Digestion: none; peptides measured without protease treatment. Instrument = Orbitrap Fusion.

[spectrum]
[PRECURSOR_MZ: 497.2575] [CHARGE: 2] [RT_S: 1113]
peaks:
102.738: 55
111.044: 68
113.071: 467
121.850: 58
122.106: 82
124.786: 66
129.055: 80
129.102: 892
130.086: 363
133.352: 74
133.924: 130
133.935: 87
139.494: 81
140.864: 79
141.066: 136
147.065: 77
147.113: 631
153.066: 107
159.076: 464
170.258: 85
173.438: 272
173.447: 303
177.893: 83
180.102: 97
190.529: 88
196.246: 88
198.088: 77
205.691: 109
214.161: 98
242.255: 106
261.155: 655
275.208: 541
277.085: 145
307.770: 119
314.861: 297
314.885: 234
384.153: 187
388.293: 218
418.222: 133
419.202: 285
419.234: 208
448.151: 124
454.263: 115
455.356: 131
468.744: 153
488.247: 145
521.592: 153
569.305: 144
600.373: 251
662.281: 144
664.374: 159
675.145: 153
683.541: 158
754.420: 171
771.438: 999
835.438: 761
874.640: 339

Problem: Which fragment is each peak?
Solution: y1 at 147.113 | y2 at 275.208 | y3 at 388.293 | y5 at 664.374 | y7 at 835.438 | y7++ at 418.222 | y8++ at 468.744 | b2 at 159.076 | y1-H2O at 129.102 | y1-NH3 at 130.086 | y5-CH4SO at 600.373 | y7-CH4SO at 771.438 | b2-H2O at 141.066 | b3-H2O at 198.088 | p-H2O++ at 488.247 | internal GNM[+15.9949]E at 448.151

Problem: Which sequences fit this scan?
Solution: GTGNM[+15.9949]EIKK
Chance of being right: 0.99

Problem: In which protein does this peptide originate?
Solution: Protein mono-ADP-ribosyltransferase PARP9 (PARP9, Q8IXQ6), residues 431 to 439.

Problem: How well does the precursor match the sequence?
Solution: The deviation from the calculated m/z of 497.2553 is +4.4 ppm.

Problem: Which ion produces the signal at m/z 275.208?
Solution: You are looking at y2 at m/z 275.208, which corresponds to the last 2 residues (KK), charge 1+.

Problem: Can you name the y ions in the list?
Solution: y1, y2, y3, y5, y7 and y8.